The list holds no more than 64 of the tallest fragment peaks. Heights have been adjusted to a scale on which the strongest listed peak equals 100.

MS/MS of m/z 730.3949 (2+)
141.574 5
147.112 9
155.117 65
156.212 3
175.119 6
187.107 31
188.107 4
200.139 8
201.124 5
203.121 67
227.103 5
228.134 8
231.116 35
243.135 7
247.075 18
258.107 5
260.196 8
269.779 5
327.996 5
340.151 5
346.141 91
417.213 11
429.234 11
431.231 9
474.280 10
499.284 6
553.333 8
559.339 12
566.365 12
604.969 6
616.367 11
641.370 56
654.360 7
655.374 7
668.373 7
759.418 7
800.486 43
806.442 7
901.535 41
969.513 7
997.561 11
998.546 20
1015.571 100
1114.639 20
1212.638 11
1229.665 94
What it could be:
- VMDVNTALQEVLK | 0.99
Modifications: none
Monoisotopic mass: 1458.7752 Da
Mass error: +0.0 ppm
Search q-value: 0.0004
Termini: one end was not made by the enzyme
Peak identities:
- 1015.57: y9
- 1229.67: y11
- 346.14: b3
- 203.12: a2
- 800.49: y7
- 901.54: y8
- 231.12: b2
- 998.55: y9-NH3
- 1114.64: y10
- 247.08: int(MD)
- 616.37: y5
- 1212.64: y11-NH3
- 997.56: y9-H2O
- 147.11: y1
- 260.20: y2
- 499.28: y9-H2O++
- 258.11: int(QE)

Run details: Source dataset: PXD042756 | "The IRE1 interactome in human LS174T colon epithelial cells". The analysed material came from Homo sapiens. Protein cleavage by trypsin. Data were collected on Q Exactive. Where isotope peaks gave a fragment's charge, it was converted to its singly charged m/z.